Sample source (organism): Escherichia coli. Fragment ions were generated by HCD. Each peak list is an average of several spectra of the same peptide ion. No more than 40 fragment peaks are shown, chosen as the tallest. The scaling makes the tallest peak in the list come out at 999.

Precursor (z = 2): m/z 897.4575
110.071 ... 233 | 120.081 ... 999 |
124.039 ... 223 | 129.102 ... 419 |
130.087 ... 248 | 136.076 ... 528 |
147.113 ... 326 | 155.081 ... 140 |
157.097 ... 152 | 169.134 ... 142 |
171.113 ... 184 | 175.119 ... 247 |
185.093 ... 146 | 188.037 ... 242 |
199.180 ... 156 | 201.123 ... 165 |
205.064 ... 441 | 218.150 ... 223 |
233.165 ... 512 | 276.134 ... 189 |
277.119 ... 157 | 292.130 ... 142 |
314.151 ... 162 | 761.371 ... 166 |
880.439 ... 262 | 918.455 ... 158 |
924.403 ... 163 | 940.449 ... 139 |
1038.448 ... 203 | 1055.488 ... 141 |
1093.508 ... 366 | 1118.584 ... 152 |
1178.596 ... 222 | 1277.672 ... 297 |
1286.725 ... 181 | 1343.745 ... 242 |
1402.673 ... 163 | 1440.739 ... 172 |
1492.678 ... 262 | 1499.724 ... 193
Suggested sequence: GM[+15.9949]LTGPVTILCWSFPR
Confidence: low, 60%
Next best: another sequence or form [low, 40%]
Matched peaks: 120.081: F immonium; 175.119: y1; 205.064: b2